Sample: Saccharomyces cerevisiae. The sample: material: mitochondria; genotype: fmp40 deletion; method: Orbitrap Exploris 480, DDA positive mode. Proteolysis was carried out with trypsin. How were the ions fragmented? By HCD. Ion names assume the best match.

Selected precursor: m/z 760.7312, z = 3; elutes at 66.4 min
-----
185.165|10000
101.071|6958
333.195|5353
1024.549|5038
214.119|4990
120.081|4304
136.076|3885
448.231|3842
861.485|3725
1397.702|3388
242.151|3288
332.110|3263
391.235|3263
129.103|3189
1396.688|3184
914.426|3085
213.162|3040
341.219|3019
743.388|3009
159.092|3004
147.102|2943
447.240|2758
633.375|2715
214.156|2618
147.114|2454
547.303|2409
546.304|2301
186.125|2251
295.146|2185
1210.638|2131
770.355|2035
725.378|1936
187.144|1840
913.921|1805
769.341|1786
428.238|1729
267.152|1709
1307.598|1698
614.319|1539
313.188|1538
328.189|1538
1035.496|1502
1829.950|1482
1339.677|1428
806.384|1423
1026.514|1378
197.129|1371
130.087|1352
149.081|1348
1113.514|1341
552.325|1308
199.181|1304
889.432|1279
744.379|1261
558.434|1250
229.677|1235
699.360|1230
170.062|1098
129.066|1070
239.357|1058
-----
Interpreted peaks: 147.114 [y1 +K] | 391.235 [y3 +PF] | 633.375 [y5 +NK] | 861.485 [y7 +VE] | 1024.549 [y8 +Y] | 1210.638 [y9 +W] | 1339.677 [y10 +E] | 1396.688 [y11 +G] | 913.921 [y15^2] | 213.162 [b2 +VL] | 341.219 [b3 +Q] | 129.103 [y1-H2O] | 130.087 [y1-NH3] | 185.165 [a2] | 332.110 [int. TDD] | 101.071 [imm. Q] | 120.081 [imm. F] | 136.076 [imm. Y] | 159.092 [imm. W] | 914.426 [y15^2 iso1] | 1397.702 [y11 iso1]
Likeliest peptide: VLQITDDVGEWYVENKPFK
Estimated probability: 0.90
PTMs: none | Calculated monoisotopic mass: 2279.1474 Da | Backbone bonds with an ion: 11 of 18 | Species: Saccharomyces cerevisiae | Measured neutral mass: 2279.172 Da | Residues whose order the peaks leave open: V1-L2, T5-V8, V13-E14, N15-K16, P17-F18